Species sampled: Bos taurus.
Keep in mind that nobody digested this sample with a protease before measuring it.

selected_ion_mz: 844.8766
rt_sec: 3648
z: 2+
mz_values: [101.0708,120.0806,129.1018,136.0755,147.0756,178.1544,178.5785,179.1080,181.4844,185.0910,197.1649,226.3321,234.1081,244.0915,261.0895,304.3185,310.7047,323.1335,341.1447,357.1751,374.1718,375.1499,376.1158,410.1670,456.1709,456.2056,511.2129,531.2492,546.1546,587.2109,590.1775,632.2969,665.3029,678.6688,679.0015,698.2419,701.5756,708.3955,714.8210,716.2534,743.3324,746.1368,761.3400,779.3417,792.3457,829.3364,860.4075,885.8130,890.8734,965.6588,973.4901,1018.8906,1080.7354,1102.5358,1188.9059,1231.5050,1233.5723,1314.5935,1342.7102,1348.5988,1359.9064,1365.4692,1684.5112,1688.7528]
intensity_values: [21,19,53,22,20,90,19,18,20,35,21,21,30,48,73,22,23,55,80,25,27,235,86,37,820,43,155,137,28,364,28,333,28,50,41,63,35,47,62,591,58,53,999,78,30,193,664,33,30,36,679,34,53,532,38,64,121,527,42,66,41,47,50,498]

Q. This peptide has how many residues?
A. It contains 15 residues.

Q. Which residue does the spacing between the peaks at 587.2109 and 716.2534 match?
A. Gap: 129.0425 | Match: glutamate (E) | Residue mass: 129.0426

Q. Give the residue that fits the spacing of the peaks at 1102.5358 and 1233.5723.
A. Gap 131.0365: methionine (M), residue mass 131.0405.

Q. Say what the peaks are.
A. 101.0708 [Q immonium], 185.0910 [a2], 244.0915 [int. QD], 261.0895 [int. ME], 323.1335 [b3-H2O], 341.1447 [b3], 374.1718 [int. MEL], 375.1499 [y4], 376.1158 [int. DME], 456.1709 [b4], 531.2492 [y5], 587.2109 [b5], 632.2969 [y6], 698.2419 [b6-H2O], 716.2534 [b6], 743.3324 [y7-H2O], 761.3400 [y7], 829.3364 [b7], 860.4075 [y8], 973.4901 [y9], 1102.5358 [y10], 1233.5723 [y11], 1314.5935 [b11], 1348.5988 [y12]

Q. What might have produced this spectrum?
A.
1. [Gln->pyro-Glu]-QTQDMELVETRPSGD 99%

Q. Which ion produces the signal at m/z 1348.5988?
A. m/z 1348.5988 represents y12, namely the last 12 residues (DMELVETRPSGD), charge 1+.

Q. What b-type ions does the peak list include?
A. b3, b4, b5, b6, b7 and b11.